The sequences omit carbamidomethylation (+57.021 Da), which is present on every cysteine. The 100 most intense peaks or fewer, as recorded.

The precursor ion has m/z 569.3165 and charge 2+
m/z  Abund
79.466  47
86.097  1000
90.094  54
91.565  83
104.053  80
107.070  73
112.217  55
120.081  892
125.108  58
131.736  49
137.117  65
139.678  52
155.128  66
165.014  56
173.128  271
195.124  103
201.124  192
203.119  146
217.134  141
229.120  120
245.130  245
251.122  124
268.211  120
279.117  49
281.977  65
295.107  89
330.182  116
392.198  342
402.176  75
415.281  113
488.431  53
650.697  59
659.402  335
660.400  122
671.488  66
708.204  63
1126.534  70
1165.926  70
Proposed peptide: LSFMPFFLK[Label:13C(6)15N(2)]
Certainty: secure, 99%
Share of listed intensity explained: 74% | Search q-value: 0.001 | Protein: Lipoamide acyltransferase component of branched-chain alpha-keto acid dehydrogenase complex, mitochondrial (DBT, P11182) | Location: 305-313 | Protein's organism: Homo sapiens | Neutral mass: 1136.618 Da | Residues whose order the peaks leave open: L1-S2, F3-M4, P5-F6
Fragment matches: [(155.128, "y1"), (268.211, "y2"), (415.281, "y3"), (659.402, "y5"), (201.124, "b2"), (137.117, "y1-H2O"), (330.182, "b3-H2O"), (173.128, "a2"), (217.134, "internal PF-CO"), (245.130, "internal PF"), (251.122, "internal FM-CO"), (279.117, "internal FM"), (392.198, "internal PFF"), (86.097, "Imm-L/I"), (104.053, "Imm-M"), (120.081, "Imm-F"), (660.400, "y5 iso1")]

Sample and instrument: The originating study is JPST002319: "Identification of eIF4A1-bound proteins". The sample was taken from Homo sapiens. Sample details: strain: HEK293; material: cells; extract: streptavidin pulldown; silac mix: light naive cells vs heavy SBP-tagged eIF4A1-expressing cells. Protein digestion was performed with trypsin. Source instrument: Q Exactive.